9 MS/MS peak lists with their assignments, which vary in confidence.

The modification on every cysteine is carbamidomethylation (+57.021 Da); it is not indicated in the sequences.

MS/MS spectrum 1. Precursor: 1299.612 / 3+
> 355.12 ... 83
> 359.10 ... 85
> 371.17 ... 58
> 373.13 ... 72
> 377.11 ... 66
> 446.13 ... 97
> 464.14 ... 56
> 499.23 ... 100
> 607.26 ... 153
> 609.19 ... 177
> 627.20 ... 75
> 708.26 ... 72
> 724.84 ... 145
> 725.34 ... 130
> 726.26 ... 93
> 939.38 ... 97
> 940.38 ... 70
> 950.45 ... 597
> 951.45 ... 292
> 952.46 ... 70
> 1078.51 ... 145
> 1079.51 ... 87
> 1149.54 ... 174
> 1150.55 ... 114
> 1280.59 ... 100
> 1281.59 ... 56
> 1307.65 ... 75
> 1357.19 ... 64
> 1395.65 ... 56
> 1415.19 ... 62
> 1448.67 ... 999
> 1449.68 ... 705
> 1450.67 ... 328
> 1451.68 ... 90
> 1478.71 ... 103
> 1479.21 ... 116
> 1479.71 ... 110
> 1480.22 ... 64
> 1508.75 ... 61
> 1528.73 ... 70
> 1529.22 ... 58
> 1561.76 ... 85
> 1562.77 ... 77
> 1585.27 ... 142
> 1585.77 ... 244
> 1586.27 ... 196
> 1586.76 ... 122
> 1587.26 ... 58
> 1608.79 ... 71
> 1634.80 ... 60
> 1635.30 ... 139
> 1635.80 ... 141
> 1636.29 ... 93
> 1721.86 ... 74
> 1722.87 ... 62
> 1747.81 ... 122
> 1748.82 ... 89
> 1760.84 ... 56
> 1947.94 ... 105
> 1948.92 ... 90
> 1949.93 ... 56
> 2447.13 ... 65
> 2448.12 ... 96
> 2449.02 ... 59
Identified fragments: -
Ranking: unidentified
Observed mass: 3895.814 Da

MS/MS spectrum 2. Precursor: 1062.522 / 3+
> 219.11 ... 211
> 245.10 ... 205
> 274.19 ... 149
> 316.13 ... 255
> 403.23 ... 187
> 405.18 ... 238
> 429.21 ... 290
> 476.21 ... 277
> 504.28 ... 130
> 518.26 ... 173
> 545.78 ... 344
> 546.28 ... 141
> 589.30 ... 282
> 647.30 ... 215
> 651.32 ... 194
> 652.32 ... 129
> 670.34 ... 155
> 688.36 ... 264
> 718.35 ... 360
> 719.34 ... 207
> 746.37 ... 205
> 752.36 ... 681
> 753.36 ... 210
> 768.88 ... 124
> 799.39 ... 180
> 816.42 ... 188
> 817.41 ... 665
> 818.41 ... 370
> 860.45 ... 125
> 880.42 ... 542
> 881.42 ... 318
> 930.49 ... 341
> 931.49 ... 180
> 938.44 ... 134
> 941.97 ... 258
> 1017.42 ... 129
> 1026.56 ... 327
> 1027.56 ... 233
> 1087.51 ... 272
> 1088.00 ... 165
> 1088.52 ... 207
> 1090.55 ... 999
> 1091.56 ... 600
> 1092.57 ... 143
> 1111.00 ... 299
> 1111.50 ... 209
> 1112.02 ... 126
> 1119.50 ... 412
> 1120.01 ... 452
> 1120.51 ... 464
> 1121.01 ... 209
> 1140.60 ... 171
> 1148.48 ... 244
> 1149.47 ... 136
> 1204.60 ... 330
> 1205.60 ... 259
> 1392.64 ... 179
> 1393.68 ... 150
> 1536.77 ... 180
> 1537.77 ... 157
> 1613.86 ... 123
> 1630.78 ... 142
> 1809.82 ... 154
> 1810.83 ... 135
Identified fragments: -
Ranking: none found
Observed mass: 3184.544 Da

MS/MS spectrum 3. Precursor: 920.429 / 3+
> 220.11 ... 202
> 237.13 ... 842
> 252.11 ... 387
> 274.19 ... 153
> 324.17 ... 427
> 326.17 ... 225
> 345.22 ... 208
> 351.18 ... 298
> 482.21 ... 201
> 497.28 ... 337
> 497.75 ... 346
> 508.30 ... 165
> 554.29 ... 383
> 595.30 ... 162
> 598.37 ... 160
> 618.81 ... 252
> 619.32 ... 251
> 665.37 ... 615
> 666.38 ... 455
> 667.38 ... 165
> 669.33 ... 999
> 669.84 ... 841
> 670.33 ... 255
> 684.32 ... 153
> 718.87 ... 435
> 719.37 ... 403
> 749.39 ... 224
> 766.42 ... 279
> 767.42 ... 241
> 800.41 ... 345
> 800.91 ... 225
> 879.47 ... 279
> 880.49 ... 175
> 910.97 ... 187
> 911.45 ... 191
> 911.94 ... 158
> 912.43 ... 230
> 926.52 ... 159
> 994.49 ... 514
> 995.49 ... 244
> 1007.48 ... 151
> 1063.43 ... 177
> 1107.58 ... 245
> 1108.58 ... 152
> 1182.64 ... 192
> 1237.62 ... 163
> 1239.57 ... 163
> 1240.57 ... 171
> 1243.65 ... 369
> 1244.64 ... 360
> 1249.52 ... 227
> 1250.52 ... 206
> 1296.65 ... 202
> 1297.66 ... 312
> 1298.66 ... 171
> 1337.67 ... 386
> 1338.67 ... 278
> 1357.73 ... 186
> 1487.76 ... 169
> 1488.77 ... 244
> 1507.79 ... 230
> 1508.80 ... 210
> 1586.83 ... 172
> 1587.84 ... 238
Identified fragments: -
Ranking: unassigned
Observed mass: 2758.265 Da

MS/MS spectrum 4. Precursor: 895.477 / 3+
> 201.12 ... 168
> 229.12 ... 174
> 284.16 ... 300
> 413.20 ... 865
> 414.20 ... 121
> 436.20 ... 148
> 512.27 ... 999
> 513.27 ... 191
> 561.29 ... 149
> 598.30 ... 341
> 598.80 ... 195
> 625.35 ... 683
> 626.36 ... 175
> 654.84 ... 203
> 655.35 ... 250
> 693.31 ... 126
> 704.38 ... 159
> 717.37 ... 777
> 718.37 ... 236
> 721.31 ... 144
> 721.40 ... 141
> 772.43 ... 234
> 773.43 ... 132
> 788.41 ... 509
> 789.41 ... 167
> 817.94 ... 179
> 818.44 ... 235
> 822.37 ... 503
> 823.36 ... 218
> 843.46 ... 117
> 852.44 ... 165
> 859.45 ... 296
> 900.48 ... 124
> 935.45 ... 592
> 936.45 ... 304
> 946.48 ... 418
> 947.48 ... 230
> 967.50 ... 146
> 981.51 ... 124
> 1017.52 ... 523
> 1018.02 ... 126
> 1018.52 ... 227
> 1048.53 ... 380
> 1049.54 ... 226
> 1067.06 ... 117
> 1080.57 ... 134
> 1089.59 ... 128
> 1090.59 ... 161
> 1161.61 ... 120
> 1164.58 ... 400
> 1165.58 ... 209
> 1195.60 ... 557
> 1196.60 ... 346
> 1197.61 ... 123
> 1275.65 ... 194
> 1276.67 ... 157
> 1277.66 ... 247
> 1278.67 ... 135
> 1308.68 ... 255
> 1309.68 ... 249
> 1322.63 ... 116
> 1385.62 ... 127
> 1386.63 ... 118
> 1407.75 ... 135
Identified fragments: -
Ranking: not identified
Observed mass: 2683.409 Da

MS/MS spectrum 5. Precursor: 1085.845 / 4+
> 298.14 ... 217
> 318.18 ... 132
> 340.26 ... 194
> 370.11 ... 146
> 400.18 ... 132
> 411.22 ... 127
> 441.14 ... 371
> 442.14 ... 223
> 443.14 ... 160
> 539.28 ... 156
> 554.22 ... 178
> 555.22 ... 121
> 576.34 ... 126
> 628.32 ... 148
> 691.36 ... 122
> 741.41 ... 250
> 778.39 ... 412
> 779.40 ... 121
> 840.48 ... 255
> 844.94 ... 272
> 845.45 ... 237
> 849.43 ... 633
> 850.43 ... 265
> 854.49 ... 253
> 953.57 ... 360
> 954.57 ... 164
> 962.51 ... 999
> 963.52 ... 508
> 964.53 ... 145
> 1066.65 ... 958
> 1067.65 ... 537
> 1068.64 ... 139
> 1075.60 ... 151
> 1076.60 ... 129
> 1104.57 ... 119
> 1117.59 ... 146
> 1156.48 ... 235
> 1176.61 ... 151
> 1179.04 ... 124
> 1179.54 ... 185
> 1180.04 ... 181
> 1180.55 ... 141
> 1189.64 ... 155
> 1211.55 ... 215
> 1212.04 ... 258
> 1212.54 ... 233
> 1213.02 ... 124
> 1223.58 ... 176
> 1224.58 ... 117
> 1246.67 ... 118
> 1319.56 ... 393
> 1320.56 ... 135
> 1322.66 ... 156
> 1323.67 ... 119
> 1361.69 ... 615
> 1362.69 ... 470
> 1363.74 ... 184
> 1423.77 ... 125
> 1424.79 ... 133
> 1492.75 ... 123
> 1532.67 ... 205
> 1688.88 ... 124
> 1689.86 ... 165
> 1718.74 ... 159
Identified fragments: -
Ranking: not identified
Observed mass: 4339.351 Da

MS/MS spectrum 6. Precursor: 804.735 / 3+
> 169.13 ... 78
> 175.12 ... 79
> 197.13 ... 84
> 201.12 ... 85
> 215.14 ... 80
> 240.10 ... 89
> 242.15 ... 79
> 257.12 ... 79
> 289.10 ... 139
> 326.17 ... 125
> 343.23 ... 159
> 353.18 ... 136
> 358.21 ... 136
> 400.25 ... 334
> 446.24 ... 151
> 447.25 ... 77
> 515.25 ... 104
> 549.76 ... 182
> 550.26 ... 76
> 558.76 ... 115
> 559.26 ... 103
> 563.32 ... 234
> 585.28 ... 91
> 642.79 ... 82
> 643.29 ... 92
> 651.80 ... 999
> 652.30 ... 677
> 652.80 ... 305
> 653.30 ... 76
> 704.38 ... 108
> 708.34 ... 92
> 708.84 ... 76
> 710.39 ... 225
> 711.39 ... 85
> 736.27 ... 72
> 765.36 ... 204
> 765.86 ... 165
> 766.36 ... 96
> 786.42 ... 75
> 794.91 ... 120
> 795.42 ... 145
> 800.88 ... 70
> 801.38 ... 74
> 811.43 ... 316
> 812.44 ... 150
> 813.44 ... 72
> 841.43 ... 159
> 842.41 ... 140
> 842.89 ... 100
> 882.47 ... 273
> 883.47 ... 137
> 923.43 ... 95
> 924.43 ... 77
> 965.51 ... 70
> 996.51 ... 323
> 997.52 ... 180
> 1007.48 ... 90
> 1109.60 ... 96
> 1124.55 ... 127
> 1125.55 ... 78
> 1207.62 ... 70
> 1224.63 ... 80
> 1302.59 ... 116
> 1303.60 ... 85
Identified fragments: -
Ranking: unassigned
Observed mass: 2411.183 Da

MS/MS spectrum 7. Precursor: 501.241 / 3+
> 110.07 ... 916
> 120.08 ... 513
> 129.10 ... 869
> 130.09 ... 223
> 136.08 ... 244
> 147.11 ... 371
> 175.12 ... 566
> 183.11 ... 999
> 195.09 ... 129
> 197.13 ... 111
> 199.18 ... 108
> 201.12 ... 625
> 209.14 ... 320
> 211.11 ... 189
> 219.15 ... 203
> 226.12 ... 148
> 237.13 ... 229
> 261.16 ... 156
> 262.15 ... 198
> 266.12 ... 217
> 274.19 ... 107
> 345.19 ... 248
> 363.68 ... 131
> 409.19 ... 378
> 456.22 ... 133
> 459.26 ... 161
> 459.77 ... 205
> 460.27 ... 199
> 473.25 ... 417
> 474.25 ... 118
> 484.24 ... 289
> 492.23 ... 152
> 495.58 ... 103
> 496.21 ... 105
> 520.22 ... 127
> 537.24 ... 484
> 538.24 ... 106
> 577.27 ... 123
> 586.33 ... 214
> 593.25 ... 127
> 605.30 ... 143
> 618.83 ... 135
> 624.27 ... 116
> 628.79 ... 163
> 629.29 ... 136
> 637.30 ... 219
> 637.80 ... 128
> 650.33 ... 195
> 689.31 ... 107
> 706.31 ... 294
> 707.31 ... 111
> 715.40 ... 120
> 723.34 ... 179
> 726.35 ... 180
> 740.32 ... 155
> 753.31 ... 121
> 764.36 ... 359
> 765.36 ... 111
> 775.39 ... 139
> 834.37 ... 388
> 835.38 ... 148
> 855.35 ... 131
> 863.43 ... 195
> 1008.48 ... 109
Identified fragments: 110.07 = imm H | 201.12 = a2 | 175.12 = y1 | 537.24 = y4 | 409.19 = y3 | 637.30 = y11^2+ | 262.15 = y2 | 650.33 = y5 | 211.11 = b2-H2O | 520.22 = y4-NH3 | 1008.48 = y8 | 538.24 = y4 13C
Ranking: {"EVAGHTEQLQM[Oxidation]SR": 0.90}
Matched intensity: 27% | Observed mass: 1500.701 Da

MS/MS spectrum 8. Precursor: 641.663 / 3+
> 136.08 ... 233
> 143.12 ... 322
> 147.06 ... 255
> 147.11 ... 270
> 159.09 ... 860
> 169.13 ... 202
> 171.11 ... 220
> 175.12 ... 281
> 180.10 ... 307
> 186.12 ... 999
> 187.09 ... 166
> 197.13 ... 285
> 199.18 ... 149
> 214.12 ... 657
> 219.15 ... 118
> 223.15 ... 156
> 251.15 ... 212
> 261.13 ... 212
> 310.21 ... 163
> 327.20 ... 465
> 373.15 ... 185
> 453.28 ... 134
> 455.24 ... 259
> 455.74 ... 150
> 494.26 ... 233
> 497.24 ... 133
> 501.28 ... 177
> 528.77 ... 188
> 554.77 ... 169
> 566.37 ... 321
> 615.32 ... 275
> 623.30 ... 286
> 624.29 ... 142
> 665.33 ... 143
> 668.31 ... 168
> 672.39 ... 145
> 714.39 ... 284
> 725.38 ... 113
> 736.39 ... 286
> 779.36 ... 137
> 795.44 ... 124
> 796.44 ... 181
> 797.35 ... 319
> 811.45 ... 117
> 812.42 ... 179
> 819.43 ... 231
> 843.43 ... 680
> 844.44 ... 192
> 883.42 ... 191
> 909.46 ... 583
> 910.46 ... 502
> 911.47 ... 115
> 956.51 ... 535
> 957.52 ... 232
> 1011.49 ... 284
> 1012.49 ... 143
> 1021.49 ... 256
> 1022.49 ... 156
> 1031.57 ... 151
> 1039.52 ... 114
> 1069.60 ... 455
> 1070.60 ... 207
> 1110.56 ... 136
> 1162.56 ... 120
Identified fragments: 327.20 = b2 | 143.12 = a1 | 1011.49 = y9 | 175.12 = y1 | 494.26 = y4-H2O | 171.11 = b1 | 796.44 = b7-NH3 | 812.42 = y8-H3PO4 | 310.21 = b2-NH3 | 455.74 = y8^2+ | 1012.49 = y9 13C | 1110.56 = y10 | 795.44 = b7-H2O | 725.38 = y7-H3PO4
Ranking: {"[Acetyl]-QRNGTLTVTSTLPVGT[Phospho]R": 0.95}
Matched intensity: 18% | Observed mass: 1921.967 Da

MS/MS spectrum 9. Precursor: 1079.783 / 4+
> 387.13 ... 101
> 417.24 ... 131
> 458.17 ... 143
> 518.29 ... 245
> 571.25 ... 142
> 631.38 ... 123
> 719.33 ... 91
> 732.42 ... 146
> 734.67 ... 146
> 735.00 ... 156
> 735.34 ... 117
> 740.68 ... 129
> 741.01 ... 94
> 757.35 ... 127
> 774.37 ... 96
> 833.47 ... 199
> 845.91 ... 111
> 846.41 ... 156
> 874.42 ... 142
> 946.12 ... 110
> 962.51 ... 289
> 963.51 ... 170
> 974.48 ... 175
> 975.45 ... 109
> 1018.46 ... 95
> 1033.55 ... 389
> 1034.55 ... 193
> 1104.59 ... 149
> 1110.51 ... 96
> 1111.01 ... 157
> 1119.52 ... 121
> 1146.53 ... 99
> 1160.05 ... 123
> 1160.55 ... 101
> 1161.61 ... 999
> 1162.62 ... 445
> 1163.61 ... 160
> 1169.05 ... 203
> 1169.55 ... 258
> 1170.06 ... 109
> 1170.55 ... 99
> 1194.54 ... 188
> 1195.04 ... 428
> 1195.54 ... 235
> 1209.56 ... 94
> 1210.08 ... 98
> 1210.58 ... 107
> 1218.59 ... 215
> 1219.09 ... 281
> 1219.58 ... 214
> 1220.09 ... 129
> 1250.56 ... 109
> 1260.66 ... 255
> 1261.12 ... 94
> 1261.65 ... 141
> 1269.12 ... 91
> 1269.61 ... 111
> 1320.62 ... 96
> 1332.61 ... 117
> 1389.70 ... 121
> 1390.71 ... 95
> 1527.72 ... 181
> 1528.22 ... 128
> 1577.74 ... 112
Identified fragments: -
Ranking: no reliable match
Observed mass: 4315.103 Da

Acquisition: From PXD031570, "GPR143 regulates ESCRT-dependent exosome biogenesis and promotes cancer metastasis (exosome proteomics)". In terms of species, the sample is from Homo sapiens. The study asks how the receptor GPR143 affects ESCRT-dependent exosome biogenesis and the protein cargo of exosomes in cancer cells. Exosomes purified from MCF7 breast cancer cells expressing a control shRNA or a GPR143 shRNA were compared by proteomics. Each exosome sample appears to have been run as six gel slices, in three replicates per group. The measurements were made on Q Exactive. Expect fragment mass errors of up to 0.5 m/z.